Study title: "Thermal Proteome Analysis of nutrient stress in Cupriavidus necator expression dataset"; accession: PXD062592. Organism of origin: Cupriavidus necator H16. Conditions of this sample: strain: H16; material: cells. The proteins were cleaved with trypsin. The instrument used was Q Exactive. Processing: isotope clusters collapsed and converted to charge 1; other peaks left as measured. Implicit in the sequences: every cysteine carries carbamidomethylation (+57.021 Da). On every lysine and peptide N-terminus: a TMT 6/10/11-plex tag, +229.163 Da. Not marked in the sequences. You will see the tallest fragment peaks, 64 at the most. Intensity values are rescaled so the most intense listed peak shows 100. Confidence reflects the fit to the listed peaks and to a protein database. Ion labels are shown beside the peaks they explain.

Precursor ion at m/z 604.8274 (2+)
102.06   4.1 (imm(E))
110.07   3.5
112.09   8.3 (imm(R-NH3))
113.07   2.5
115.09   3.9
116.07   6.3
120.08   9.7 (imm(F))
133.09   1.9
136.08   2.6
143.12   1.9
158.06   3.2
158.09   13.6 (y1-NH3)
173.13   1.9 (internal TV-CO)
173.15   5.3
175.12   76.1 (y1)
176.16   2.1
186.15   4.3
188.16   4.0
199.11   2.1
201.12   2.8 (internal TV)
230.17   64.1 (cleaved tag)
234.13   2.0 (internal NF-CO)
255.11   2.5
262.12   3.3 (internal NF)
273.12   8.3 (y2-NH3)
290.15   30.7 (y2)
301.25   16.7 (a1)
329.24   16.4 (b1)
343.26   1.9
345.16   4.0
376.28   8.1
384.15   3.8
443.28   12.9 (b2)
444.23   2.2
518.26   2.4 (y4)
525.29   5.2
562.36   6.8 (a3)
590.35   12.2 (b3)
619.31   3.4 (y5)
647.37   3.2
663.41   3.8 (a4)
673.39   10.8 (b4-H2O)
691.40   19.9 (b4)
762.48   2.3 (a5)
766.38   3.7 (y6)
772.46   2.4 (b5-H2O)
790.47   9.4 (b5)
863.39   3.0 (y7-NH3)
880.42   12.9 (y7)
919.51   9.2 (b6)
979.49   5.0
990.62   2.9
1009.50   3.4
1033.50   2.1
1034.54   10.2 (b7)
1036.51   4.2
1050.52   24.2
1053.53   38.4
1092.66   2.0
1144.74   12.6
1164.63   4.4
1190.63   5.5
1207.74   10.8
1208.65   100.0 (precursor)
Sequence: VNFTVEDR [firm]
Monoisotopic mass: 1207.6400 Da
Precursor mass error: +0.2 ppm
Backbone bonds with an ion: 7 of 7
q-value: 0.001
Neutral mass: 1207.640 Da